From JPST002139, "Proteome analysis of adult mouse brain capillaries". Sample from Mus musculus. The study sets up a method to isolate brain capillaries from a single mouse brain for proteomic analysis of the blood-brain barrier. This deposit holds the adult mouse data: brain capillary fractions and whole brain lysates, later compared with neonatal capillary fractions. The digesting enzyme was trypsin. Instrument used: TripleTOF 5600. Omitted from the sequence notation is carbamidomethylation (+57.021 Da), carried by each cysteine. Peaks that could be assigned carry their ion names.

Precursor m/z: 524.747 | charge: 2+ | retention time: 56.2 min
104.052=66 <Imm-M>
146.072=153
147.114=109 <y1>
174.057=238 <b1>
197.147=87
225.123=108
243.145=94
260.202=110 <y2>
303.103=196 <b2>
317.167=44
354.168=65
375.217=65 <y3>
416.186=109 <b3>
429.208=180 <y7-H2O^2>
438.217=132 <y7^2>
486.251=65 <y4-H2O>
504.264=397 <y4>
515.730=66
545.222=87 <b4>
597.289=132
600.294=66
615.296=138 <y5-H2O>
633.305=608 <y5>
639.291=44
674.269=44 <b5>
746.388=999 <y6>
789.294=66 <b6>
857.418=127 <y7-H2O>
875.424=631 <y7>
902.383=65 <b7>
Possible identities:
  (ac)-MELEEDLK	0.99
Modifications: acetylation on the N-terminus
Molecular formula: C44H73N9O18S
Calculated mass: 1047.4794 Da
Order taken from the database: none